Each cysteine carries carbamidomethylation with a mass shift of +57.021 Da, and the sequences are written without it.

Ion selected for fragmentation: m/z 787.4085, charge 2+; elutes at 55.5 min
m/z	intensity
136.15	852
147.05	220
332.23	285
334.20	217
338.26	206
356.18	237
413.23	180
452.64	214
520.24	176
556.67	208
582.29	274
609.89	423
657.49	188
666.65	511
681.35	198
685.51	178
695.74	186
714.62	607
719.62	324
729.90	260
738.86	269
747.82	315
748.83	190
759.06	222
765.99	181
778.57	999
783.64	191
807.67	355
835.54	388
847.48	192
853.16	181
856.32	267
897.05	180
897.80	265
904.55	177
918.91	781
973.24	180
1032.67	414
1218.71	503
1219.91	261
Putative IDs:
1) (fo)-LTIGEGQQHHLGGAK (confidence 75%)
2) LT(fo)IGEGQQHHLGGAK (confidence 15%)
The site of the modification is ambiguous.
Protein: Fibrinogen gamma chain (FGG, P02679); Location: 418-432
Fragment ions (first sequence):
mz,ion
147.05,y_1
332.23,y_4
338.26,b_3-H2O
356.18,b_3
413.23,b_4
582.29,y_6
609.89,y_12^2+
657.49,y_13-H2O^2+
666.65,y_13^2+
714.62,b_14^2+
719.62,y_7
778.57,p-H2O^2+
847.48,y_8
1032.67,y_10
1218.71,y_12
1219.91,y_12 isotope

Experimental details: Species of origin: Homo sapiens. Digestion of the proteins employed trypsin. Fragmentation: HCD; instrument: Orbitrap Fusion. Fragment tolerance: 0.5 m/z.